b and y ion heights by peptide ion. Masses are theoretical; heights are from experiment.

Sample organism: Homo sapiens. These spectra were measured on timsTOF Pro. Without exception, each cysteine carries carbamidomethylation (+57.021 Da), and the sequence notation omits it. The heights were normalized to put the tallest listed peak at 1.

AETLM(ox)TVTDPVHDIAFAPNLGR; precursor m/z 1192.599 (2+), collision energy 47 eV
[556.320, 0.46] (y5)
[627.357, 1.00] (y6)
[762.370, 0.62] (b7)
[774.426, 0.25] (y7)
[845.463, 0.30] (y8)
[978.445, 0.55] (b9)
[1073.574, 0.46] (y10)
[1075.498, 0.44] (b10)

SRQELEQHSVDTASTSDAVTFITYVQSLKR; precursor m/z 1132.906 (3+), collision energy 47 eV
[501.242, 0.92] (b4)
[614.326, 0.48] (b5)
[655.310, 0.59] (b11²⁺)
[730.457, 0.73] (y6)
[784.869, 0.91] (b14²⁺)
[871.427, 1.00] (b7)
[936.422, 0.64] (b17²⁺)
[971.940, 0.67] (b18²⁺)
[994.568, 0.64] (y8)
[1021.475, 0.62] (b19²⁺)
[1107.652, 0.70] (y9)
[1202.075, 0.65] (b22²⁺)
[1252.599, 0.45] (b23²⁺)

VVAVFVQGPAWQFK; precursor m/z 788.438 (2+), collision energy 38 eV
[270.181, 1.00] (b3)
[294.181, 0.73] (y2)
[369.250, 0.33] (b4)
[516.318, 0.21] (b5)
[608.319, 0.38] (y4)
[615.386, 0.41] (b6)
[743.445, 0.06] (b7)
[776.409, 0.22] (y6)
[800.466, 0.15] (b8)
[833.430, 0.32] (y7)
[961.489, 0.39] (y8)
[1060.557, 0.16] (y9)
[1207.626, 0.07] (y10)

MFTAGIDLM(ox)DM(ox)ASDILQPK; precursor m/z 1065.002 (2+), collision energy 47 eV
[244.166, 0.81] (y2)
[279.116, 0.26] (b2)
[372.224, 0.80] (y3)
[380.164, 0.93] (b3)
[451.201, 0.47] (b4)
[485.308, 0.98] (y4)
[508.222, 0.51] (b5)
[598.392, 0.25] (y5)
[621.307, 0.66] (b6)
[713.419, 0.73] (y6)
[736.333, 0.42] (b7)
[800.451, 0.50] (y7)
[849.417, 0.49] (b8)
[871.488, 0.23] (y8)
[996.453, 0.44] (b9)
[1018.524, 0.36] (y9)
[1111.480, 0.38] (b10)
[1133.551, 0.44] (y10)
[1280.586, 1.00] (y11)
[1393.670, 0.36] (y12)
[1508.697, 0.45] (y13)

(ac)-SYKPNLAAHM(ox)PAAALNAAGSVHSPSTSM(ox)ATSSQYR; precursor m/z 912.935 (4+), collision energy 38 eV
[421.208, 0.08] (b3)
[512.764, 1.00] (b9²⁺)
[586.282, 0.52] (b10²⁺)
[640.305, 0.44] (y5)
[670.327, 0.57] (b12²⁺)
[741.364, 0.09] (b14²⁺)
[745.388, 0.40] (b6)
[887.462, 0.17] (b8)
[1084.505, 0.50] (y21²⁺)
[1155.543, 0.18] (y23²⁺)
[1239.588, 0.58] (y25²⁺)

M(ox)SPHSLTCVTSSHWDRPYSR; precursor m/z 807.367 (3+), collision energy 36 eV
[339.688, 0.66] (y5²⁺)
[469.186, 0.46] (b4)
[556.218, 0.52] (b5)
[602.286, 0.57] (y9²⁺)
[678.368, 0.20] (y5)
[696.326, 0.87] (y11²⁺)
[825.876, 0.42] (y13²⁺)
[876.400, 1.00] (y14²⁺)
[932.942, 0.76] (y15²⁺)
[976.458, 0.66] (y16²⁺)
[1093.513, 0.66] (y18²⁺)
[1304.561, 0.16] (b12)

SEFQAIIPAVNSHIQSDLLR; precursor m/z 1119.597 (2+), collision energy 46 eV
[288.203, 0.54] (y2)
[364.150, 0.26] (b3)
[401.287, 0.40] (y3)
[492.209, 0.21] (b4)
[516.314, 0.54] (y4)
[563.246, 1.00] (b5)
[603.346, 0.50] (y5)
[676.330, 0.82] (b6)
[731.405, 0.20] (y6)
[789.414, 0.17] (b7)
[981.548, 0.31] (y8)
[1056.572, 0.41] (b10)
[1182.623, 0.39] (y10)
[1449.781, 0.45] (y13)
[1562.865, 0.67] (y14)

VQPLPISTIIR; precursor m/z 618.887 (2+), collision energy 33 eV
[228.134, 0.49] (b2)
[288.203, 0.45] (y2)
[325.187, 0.33] (b3)
[438.271, 0.31] (b4)
[589.367, 0.22] (y5)
[702.451, 0.24] (y6)
[799.504, 1.00] (y7)
[912.588, 0.04] (y8)
[1009.640, 0.29] (y9)

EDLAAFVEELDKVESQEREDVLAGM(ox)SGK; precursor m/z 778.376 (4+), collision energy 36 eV
[245.077, 0.60] (b2)
[358.161, 0.68] (b3)
[429.198, 0.45] (b4)
[438.202, 0.39] (y4)
[447.223, 0.61] (y9²⁺)
[495.223, 0.33] (y5)
[500.235, 0.38] (b5)
[511.745, 0.68] (y10²⁺)
[566.260, 0.31] (y6)
[589.795, 0.58] (y11²⁺)
[647.304, 0.18] (b6)
[679.344, 0.17] (y7)
[718.346, 0.40] (y13²⁺)
[730.369, 0.32] (b13²⁺)
[746.372, 0.45] (b7)
[761.862, 0.42] (y14²⁺)
[778.413, 0.15] (y8)
[826.383, 0.08] (y15²⁺)
[875.415, 0.12] (b8)
[875.917, 0.42] (y16²⁺)
[902.436, 0.07] (b16²⁺)
[939.965, 0.61] (y17²⁺)
[997.478, 0.58] (y18²⁺)
[1045.008, 0.23] (b18²⁺)
[1054.020, 0.33] (y19²⁺)
[1118.542, 1.00] (y20²⁺)
[1183.063, 0.33] (y21²⁺)

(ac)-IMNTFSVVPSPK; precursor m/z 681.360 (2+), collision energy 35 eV
[244.166, 0.98] (y2)
[287.142, 0.50] (b2)
[331.198, 0.37] (y3)
[401.185, 0.34] (b3)
[428.250, 0.66] (y4)
[502.233, 0.28] (b4)
[527.319, 1.00] (y5)
[626.387, 0.44] (y6)
[649.301, 0.36] (b5)
[713.419, 0.48] (y7)
[736.333, 0.17] (b6)
[835.402, 0.17] (b7)
[860.488, 0.40] (y8)
[961.535, 0.24] (y9)
[1075.578, 0.21] (y10)
[1206.619, 0.30] (y11)

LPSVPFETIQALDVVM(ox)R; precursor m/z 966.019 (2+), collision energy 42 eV
[211.144, 0.52] (b2)
[298.176, 0.67] (b3)
[397.245, 0.97] (b4)
[421.223, 0.62] (y3)
[520.291, 0.55] (y4)
[635.318, 0.60] (y5)
[641.366, 0.57] (b6)
[748.402, 0.23] (y6)
[770.408, 0.12] (b7)
[819.439, 0.13] (y7)
[871.456, 1.00] (b8)
[947.498, 0.28] (y8)
[984.540, 0.46] (b9)
[1060.582, 0.54] (y9)
[1112.599, 0.41] (b10)
[1161.630, 0.41] (y10)
[1183.636, 0.36] (b11)
[1290.672, 0.31] (y11)
[1296.720, 0.24] (b12)
[1411.747, 0.44] (b13)
[1534.793, 0.52] (y13)

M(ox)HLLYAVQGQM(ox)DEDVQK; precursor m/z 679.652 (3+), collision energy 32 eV
[275.171, 0.14] (y2)
[285.102, 0.11] (b2)
[373.189, 0.05] (b6²⁺)
[374.240, 0.07] (y3)
[398.186, 0.28] (b3)
[440.689, 0.19] (y7²⁺)
[489.267, 0.05] (y4)
[511.270, 0.35] (b4)
[515.263, 0.16] (b9²⁺)
[533.229, 0.13] (y9²⁺)
[597.259, 0.24] (y10²⁺)
[618.309, 0.13] (y5)
[646.793, 0.15] (y11²⁺)
[674.333, 0.17] (b5)
[733.336, 0.17] (y6)
[745.370, 1.00] (b6)
[844.439, 0.26] (b7)
[880.372, 0.17] (y7)
[945.457, 0.05] (y16²⁺)
[972.497, 0.10] (b8)
[1008.430, 0.19] (y8)
[1029.519, 0.11] (b9)
[1065.452, 0.12] (y9)
[1157.577, 0.03] (b10)
[1193.510, 0.08] (y10)